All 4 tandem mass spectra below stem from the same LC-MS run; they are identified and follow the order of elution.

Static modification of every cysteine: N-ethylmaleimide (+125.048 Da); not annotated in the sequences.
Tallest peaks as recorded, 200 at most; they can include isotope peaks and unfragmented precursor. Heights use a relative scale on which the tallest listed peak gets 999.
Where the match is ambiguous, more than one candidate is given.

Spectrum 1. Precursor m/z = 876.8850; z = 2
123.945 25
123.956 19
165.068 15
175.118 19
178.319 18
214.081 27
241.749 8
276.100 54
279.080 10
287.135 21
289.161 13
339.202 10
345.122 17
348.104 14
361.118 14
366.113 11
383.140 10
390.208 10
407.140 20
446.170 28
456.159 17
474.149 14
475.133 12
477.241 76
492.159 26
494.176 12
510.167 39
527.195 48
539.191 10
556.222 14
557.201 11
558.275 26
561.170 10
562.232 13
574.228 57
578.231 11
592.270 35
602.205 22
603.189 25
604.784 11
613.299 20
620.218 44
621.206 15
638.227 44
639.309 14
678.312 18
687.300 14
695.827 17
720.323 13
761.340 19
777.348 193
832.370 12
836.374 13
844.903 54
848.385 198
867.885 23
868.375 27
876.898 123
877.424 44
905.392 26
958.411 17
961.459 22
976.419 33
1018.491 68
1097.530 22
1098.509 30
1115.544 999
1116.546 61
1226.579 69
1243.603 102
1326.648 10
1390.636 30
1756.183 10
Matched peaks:
m/z 175.118: y1
m/z 289.161: y2
m/z 390.208: y3
m/z 477.241: y4
m/z 592.270: y5
m/z 720.323: y6
m/z 777.348: y7
m/z 848.385: y8
m/z 1018.491: y10
m/z 1115.544: y11
m/z 558.275: y11^2+
m/z 1243.603: y12
m/z 1390.636: y13
m/z 695.827: y13^2+
m/z 761.340: y14^2+
m/z 510.167: b5
m/z 638.227: b6
m/z 905.392: b9
m/z 976.419: b10
m/z 1097.530: y11-H2O
m/z 1098.509: y11-NH3
m/z 1226.579: y12-NH3
m/z 613.299: y12-H2O^2+
m/z 214.081: b3-H2O
m/z 345.122: b4-H2O
m/z 446.170: b5-CH4SO
m/z 492.159: b5-H2O
m/z 574.228: b6-CH4SO
m/z 620.218: b6-H2O
m/z 621.206: b6-NH3
m/z 958.411: b10-H2O
m/z 867.885: precursor-H2O^2+
m/z 868.375: precursor-NH3^2+
m/z 276.100: int(M[+15.9949]Q)
m/z 339.202: int(PGLA)
m/z 348.104: int(SMM[+15.9949]-H2O)
m/z 366.113: int(SMM[+15.9949])
m/z 407.140: int(MM[+15.9949]Q)
m/z 494.176: int(SMM[+15.9949]Q)
m/z 1116.546: y11 isotope
First choice: GSSMM[+15.9949]QPGLAGQDSTNR
Estimated confidence: secure
Backbone bonds with an ion: 13 of 16

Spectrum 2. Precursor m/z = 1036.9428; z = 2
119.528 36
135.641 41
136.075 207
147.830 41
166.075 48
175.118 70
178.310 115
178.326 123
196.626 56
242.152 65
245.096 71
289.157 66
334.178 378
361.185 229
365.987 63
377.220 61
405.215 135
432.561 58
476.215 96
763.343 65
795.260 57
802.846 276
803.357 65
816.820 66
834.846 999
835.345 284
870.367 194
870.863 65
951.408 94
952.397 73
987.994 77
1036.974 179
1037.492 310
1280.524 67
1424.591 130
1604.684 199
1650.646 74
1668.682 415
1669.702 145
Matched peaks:
m/z 175.118: y1
m/z 361.185: y3
m/z 476.215: y4
m/z 763.343: y6
m/z 951.408: y8
m/z 1280.524: y12
m/z 1424.591: y14
m/z 1668.682: y16
m/z 834.846: y16^2+
m/z 870.367: y17^2+
m/z 334.178: b3
m/z 405.215: b4
m/z 1604.684: y16-CH4SO
m/z 1650.646: y16-H2O
m/z 802.846: y16-CH4SO^2+
m/z 377.220: a4
m/z 245.096: int(PM[+15.9949])
m/z 136.075: imm Y
m/z 835.345: y16^2+ isotope
m/z 870.863: y17^2+ isotope
First choice: VAYAPM[+15.9949]SGGSGQGMTWDGER
Estimated confidence: probable
Backbone bonds with an ion: 9 of 19

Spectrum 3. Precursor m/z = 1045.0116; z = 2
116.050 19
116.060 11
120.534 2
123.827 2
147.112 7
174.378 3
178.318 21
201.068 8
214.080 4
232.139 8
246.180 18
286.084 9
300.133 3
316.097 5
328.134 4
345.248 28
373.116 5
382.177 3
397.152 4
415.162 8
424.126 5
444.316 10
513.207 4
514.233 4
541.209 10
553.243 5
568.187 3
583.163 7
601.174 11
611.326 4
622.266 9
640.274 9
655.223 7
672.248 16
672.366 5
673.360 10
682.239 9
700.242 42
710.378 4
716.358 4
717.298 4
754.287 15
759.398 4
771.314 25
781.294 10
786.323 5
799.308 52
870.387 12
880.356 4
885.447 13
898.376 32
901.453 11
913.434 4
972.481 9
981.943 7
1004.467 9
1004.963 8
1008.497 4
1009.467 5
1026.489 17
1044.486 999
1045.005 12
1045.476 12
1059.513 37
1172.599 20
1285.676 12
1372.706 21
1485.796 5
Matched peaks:
m/z 232.139: y2
m/z 673.360: y7
m/z 901.453: y9
m/z 972.481: y10
m/z 1059.513: y11
m/z 1172.599: y12
m/z 1285.676: y13
m/z 1372.706: y14
m/z 1485.796: y15
m/z 717.298: b7
m/z 786.323: b8-H2O
m/z 1045.005: precursor^2+
First choice: TDGENSLSLLSANNPSSAVGR
Estimated confidence: probable
Backbone bonds with an ion: 9 of 20

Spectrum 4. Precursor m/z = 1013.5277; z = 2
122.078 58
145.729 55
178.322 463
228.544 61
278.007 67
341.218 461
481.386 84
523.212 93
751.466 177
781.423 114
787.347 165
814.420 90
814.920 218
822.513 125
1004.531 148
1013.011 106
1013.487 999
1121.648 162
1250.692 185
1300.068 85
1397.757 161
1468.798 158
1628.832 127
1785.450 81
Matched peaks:
m/z 341.218: y3
m/z 751.466: y7
m/z 822.513: y8
m/z 1121.648: y11
m/z 1250.692: y12
m/z 1397.757: y13
m/z 1468.798: y14
First choice: QGLDSGAFEGEIAPVTLPPK
Estimated confidence: probable
Backbone bonds with an ion: 7 of 19

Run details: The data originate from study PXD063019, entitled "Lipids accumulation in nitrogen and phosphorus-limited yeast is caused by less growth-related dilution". Species in the dataset: Yarrowia lipolytica and Rhodotorula toruloides. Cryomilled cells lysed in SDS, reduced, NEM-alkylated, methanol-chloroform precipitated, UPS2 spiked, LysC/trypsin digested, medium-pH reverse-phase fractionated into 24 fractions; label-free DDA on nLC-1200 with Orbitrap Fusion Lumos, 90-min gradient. Sample details: strain: IFO0880; material: cells; method: label-free data-dependent acquisition, Orbitrap Fusion Lumos. Enzyme used for proteolysis: trypsin. For these spectra the fragmentation method was HCD.